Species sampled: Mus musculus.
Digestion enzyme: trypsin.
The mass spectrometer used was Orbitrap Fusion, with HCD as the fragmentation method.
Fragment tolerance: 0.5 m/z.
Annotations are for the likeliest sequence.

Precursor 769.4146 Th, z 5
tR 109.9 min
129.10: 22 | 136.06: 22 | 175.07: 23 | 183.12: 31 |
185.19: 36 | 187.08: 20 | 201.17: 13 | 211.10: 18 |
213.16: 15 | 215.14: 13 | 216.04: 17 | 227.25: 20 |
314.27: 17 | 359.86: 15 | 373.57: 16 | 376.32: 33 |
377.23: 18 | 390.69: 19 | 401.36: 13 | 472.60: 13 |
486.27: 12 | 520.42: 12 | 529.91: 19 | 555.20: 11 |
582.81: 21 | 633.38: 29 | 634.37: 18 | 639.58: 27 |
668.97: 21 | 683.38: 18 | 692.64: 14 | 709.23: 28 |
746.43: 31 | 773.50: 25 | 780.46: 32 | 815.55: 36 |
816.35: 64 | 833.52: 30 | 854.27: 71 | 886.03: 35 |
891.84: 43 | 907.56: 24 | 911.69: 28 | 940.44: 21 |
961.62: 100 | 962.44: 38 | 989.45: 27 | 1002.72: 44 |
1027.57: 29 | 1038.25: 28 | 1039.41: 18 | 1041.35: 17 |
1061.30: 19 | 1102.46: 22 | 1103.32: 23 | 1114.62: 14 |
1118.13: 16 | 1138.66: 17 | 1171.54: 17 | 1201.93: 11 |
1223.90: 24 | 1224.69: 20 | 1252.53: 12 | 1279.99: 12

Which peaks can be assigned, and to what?
175.07: y1 +R, 401.36: y3 +LL, 201.17: y3²⁺, 1027.57: y8, 582.81: y9²⁺ +H, 639.58: y10²⁺ +I, 1002.72: y17²⁺, 668.97: y17³⁺, 1038.25: y18²⁺ +A, 692.64: y18³⁺, 1102.46: y19²⁺ +E, 816.35: y21³⁺ +EL, 854.27: y22³⁺ +L, 891.84: y23³⁺ +L, 187.08: b3²⁺ +SRE, 486.27: b4 +I, 633.38: b5 +F, 746.43: b6 +L, 833.52: b7 +S, 529.91: b9²⁺ +QP, 911.69: b16-H2O²⁺, 961.62: b8 or y25³⁺, 1223.90: y21²⁺ or b32³⁺, 136.06: Imm-Y

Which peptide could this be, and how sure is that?
SREIFLSQPILLELEAPLKICGDIHGQYYDLLR
Assignment confidence: confident, 99%

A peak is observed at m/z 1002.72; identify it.
The peak at m/z 1002.72 comes from y17²⁺, that is, the last 17 residues (PLKICGDIHGQYYDLLR), charge 2+.